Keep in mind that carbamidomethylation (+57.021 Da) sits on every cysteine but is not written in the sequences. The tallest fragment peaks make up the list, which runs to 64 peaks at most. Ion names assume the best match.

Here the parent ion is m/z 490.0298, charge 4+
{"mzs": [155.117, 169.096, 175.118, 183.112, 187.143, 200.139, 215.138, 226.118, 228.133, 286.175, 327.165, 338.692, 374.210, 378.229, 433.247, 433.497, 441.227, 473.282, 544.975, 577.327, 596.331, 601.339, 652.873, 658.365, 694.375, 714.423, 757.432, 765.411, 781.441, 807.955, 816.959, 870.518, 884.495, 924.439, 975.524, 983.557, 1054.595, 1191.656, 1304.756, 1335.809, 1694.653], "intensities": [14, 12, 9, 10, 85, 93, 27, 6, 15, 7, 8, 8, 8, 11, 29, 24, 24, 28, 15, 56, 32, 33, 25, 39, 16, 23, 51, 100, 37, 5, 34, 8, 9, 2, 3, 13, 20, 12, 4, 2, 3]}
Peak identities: 378.229 -> y8++ | 884.495 -> y9 | 983.557 -> y10 | 1054.595 -> y11 | 1191.656 -> y12 | 596.331 -> y12++ | 652.873 -> y13++ | 781.441 -> y16++ | 816.959 -> y17++ | 544.975 -> y17+++ | 577.327 -> y18+++ | 433.247 -> y18++++ | 228.133 -> b2 | 658.365 -> b13++ | 807.955 -> y17-H2O++ | 200.139 -> a2 | 169.096 -> int. PA | 226.118 -> int. PAG | 327.165 -> int. PAGT | 433.497 -> y18++++ isotope
Peptide: NIPAGTVIHAVELRPGGGAK
Certainty: very high, 99%
Runners-up: n/a
Modified residues: none | Mass error: -0.2 ppm | Intensity explained: 52% | Backbone bonds with an ion: 10 of 19 | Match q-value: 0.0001 | Taxon: Mycolicibacterium smegmatis | Observed mass: 1956.090 Da | Stretches of unproven order: N1-I2, G5-V7, R14-K20
Further peaks fit a co-eluting peptide: RYVPAAVIQAVQR/3 at m/z 490.96, with 175.118 -> y1 | 473.282 -> y4 | 601.339 -> y5 | 714.423 -> y6 | 757.432 -> b7 | 870.518 -> b8

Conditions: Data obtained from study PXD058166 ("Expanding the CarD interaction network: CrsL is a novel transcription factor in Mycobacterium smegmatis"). The analysed material came from Mycolicibacterium smegmatis. Sample details: material: cells; genotype: ApeB-FLAG; treatment: anhydrotetracycline induction; dose: 10 ng/mL anhydrotetracycline; time: stationary phase (24 h); medium: Middlebrook 7H9 with 0.2% glycerol and 0.05% Tween 80; extract: anti-FLAG immunoprecipitation eluate. Proteolysis: trypsin. Fragmentation by HCD; spectra measured on Orbitrap Fusion Lumos.